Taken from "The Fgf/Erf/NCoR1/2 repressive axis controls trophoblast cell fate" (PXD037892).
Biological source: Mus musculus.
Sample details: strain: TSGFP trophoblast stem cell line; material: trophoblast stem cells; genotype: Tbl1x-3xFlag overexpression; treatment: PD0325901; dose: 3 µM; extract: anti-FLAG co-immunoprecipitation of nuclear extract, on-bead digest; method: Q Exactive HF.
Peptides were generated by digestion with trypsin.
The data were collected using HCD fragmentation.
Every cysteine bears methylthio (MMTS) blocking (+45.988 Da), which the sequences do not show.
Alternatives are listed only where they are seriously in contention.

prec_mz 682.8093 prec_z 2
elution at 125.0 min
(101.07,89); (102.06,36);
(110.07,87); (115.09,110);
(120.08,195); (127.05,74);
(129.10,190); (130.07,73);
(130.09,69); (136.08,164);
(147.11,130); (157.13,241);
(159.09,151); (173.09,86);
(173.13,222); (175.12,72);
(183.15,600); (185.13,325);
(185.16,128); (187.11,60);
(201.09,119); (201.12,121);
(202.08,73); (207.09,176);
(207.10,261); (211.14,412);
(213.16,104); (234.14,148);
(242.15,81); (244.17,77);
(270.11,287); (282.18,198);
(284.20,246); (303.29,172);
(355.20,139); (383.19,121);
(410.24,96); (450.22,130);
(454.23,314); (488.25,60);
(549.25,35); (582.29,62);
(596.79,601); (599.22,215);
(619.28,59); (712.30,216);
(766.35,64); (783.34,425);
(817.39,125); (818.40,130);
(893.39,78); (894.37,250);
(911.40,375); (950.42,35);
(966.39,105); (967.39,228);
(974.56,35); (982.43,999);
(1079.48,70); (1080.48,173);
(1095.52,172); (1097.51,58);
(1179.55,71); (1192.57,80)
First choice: GDPLAQALCSESK (confidence 0.99)
Modifications: only the fixed ones; Elemental formula: C55H93N15O21S2; Calculated monoisotopic mass: 1363.6112 Da; Share of listed intensity explained: 58%; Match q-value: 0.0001; From protein: Kinesin-like protein KIF18B (Kif18b, Q6PFD6); Organism: Mus musculus; Neutral mass: 1363.604 Da; Residues the ladder does not order: G1-D2, S10-E11
Peak annotations: 101.07 is imm Q, 102.06 is imm E, 129.10 is y1-H2O, 130.09 is y1-NH3, 147.11 is y1, 183.15 is internal-PL-CO, 211.14 is internal-PL, 234.14 is y2, 270.11 is b3, 282.18 is internal-PLA, 355.20 is a4, 383.19 is b4, 410.24 is internal-PLAQ, 450.22 is y4, 454.23 is b5, 582.29 is b6, 596.79 is y11 2+, 599.22 is y5, 712.30 is y6, 783.34 is y7, 893.39 is y8-H2O, 894.37 is y8-NH3, 911.40 is y8, 982.43 is y9, 1095.52 is y10, 1192.57 is y11
Probably mixed in: AIVICPTDEDLK [z=2] - 185.13 is b2, 284.20 is b3, 817.39 is y7, 966.39 is y8, 1079.48 is y9